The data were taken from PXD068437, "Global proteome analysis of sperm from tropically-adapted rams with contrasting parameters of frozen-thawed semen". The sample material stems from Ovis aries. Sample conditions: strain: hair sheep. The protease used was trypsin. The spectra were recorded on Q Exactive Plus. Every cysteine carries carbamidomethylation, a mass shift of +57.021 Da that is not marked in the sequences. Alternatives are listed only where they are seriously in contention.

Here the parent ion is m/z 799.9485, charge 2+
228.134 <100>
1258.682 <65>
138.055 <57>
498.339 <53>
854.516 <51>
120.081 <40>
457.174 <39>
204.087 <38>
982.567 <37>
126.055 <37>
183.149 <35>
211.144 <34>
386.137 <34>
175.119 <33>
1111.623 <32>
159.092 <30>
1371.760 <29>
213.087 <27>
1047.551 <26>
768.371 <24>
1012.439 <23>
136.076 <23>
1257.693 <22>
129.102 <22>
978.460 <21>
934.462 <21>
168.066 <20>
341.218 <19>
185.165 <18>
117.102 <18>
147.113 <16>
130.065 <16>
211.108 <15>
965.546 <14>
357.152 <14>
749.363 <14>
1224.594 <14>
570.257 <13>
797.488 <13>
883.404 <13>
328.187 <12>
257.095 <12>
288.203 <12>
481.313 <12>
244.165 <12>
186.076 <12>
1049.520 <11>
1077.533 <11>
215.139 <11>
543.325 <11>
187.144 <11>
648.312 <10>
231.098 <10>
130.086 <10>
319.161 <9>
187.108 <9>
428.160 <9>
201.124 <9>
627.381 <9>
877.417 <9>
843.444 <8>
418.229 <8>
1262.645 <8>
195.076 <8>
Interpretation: VQIFEQGGLEPLIR, 0.99
Formula: C73H119N19O21
Calculated mass: 1597.8828 Da
Precursor error: -0.2 ppm
Matched intensity: 36%
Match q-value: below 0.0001
Observed mass: 1597.882 Da
Residues whose order the peaks leave open: V1-Q2, F4-E5, G8-L9, P11-L12
Annotated peaks:
- immonium F, 120.081
- y1, 175.119
- b2-NH3, 211.108
- b2, 228.134
- y2, 288.203
- b3, 341.218
- y4-NH3, 481.313
- y4, 498.339
- y5, 627.381
- y7, 797.488
- y8, 854.516
- y9-NH3, 965.546
- y9, 982.567
- y11, 1258.682
- y12, 1371.760
Likely interfering peptide: ETIPIISNAMLVGDK (2+), giving y1 147.113, b2 231.098, y3 319.161, y4 418.229, y9 934.462, y10 1047.551, y12 1257.693